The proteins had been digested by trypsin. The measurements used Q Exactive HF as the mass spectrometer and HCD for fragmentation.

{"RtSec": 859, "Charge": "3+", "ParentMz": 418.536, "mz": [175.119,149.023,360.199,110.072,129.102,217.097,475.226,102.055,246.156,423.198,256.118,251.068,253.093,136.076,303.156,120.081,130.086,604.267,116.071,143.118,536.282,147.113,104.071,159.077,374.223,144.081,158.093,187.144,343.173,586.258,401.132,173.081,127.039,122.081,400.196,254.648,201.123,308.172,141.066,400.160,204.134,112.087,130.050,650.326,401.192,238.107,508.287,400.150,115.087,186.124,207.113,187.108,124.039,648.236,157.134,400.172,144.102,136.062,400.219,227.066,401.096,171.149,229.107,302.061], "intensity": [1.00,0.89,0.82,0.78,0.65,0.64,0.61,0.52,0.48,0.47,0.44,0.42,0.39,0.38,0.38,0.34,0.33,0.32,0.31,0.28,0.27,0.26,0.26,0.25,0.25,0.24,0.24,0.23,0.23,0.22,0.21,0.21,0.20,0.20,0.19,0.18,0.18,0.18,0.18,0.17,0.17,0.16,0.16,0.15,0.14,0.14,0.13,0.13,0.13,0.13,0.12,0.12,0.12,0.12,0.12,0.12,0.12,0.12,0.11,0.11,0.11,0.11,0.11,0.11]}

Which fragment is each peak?
y1 +R 175.119; y2 +A 246.156; y3 +N 360.199; y4 +D 475.226; y5 +E 604.267; b3 +GIH 308.172; b4 +N[Deamidated] 423.198; b5 +L 536.282; b6 +N 650.326; y1-NH3 158.093; y3-NH3 343.173; y5-H2O 586.258; a2 143.118; a5 508.287; immonium E 102.055; immonium H 110.072; immonium R-NH3 112.087

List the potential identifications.
GIHN[Deamidated]LNEDNAR
Chance of being right: 98%